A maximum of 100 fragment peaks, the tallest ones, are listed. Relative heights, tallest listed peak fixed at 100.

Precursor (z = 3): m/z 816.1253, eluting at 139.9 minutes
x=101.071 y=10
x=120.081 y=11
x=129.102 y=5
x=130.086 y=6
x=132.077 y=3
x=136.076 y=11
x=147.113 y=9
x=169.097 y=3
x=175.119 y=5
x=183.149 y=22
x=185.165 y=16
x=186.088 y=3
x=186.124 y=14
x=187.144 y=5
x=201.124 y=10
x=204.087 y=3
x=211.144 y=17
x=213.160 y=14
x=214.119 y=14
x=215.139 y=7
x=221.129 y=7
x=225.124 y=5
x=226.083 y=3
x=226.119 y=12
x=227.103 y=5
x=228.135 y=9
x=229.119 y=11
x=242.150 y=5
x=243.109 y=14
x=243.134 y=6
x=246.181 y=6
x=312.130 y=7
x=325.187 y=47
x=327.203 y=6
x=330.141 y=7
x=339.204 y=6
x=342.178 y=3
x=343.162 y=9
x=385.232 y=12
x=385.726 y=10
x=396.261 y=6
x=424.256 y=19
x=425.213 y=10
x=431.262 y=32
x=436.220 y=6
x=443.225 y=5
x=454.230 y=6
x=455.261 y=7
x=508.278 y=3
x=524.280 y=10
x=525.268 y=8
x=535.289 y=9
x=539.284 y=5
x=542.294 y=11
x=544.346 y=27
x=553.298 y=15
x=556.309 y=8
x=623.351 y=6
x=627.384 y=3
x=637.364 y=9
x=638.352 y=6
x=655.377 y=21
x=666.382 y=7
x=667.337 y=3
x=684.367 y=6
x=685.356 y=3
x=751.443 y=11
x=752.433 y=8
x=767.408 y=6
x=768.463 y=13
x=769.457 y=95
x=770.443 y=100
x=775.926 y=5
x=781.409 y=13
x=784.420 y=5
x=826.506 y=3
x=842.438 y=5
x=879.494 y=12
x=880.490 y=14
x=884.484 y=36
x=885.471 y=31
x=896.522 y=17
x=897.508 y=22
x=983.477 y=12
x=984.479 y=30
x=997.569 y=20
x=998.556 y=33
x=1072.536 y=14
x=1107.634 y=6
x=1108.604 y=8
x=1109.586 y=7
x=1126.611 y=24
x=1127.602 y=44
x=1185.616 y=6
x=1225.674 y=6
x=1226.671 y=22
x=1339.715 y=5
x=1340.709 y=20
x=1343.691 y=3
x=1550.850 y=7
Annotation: 147.113: y1 +K; 246.181: y2 +V; 431.262: y4 +GQ; 544.346: y5 +I; 769.457: y7 +PQ; 385.232: y7^2; 884.484: y8 +D; 997.569: y9 +I; 1126.611: y10 +E; 1225.674: y11 +V; 1340.709: y12 +N[+0.9840]; 1550.850: y14 +PL; 775.926: y14^2; 213.160: b2 +IV; 327.203: b3 +N; 455.261: b4 +Q; 542.294: b5 +S; 655.377: b6 +L; 768.463: b7 +L; 896.522: b8 +Q; 129.102: y1-H2O; 130.086: y1-NH3; 752.433: y7-NH3; 1108.604: y10-H2O; 1109.586: y10-NH3; 767.408: y14-NH3^2; 524.280: b5-H2O; 525.268: b5-NH3; 637.364: b6-H2O; 638.352: b6-NH3; 751.443: b7-NH3; 879.494: b8-NH3; 185.165: a2; 627.384: a6; 312.130: internal NQS-H2O; 330.141: internal NQS; 339.204: internal LQP; 342.178: internal VNQ; 443.225: internal NQSL; 454.230: internal QPLN[+0.9840]; 623.351: internal PQIGQV; 101.071: Q immonium; 880.490: b8-NH3 M+1
Hits:
#1 IVNQSLLQPLN[+0.9840]VEIDPQIGQVK 95%
Chemical formula: C109H184N28O35
Theoretical neutral mass: 2445.3479 Da
Explained intensity: 44%
Bond coverage: 17 of 21
Protein: Keratin, type II cytoskeletal 2 oral (KRT76, Q01546)
Protein positions: 159-180
Taxon: Homo sapiens
Residues whose order the peaks leave open: I1-V2, P9-L10, P16-Q17, G19-Q20

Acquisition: The sample was sourced from Homo sapiens. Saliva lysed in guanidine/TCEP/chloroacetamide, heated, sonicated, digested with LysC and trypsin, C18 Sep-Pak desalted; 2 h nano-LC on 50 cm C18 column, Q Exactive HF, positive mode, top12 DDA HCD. The sample: material: stimulated saliva; extract: LysC and trypsin digest; method: nano-LC C18 reversed phase, Q Exactive HF, top12 DDA HCD. The spectra were recorded with HCD fragmentation.